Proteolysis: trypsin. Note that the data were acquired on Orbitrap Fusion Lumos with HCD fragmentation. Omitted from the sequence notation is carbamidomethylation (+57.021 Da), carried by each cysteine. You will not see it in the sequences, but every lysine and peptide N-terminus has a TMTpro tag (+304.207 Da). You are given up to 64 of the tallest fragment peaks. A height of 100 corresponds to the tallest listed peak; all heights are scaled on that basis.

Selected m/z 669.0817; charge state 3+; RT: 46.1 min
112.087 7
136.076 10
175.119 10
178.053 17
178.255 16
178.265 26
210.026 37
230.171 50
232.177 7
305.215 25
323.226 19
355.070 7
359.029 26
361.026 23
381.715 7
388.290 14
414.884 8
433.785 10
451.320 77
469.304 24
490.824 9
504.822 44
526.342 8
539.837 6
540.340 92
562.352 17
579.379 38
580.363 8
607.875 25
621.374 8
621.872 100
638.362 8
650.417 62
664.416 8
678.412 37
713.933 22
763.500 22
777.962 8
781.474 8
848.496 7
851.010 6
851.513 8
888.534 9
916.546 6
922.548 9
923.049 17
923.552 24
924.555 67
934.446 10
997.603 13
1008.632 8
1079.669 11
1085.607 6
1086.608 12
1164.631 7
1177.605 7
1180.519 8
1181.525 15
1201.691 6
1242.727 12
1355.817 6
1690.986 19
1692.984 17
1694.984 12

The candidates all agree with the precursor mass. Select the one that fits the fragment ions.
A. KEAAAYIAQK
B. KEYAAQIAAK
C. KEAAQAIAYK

KEAAAYIAQK, option A. A count of matched b and y ions gives 17 for A, 3 for B and 7 for C.

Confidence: firm, 99%
Labelled peaks: Y immonium = 136.076 | intact tag = 305.215 | b2(2+) = 433.785 | y1 = 451.320 | b3(2+) = 469.304 | b4(2+) = 504.822 | b5(2+) = 540.340 | y2-17 = 562.352 | y2 = 579.379 | b6(2+) = 621.872 | y3 = 650.417 | b7(2+) = 678.412 | b8(2+) = 713.933 | y4 = 763.500 | b9(2+) = 777.962 | y6 = 997.603 | b4 = 1008.632 | b5 = 1079.669 | b6 = 1242.727 | b7 = 1355.817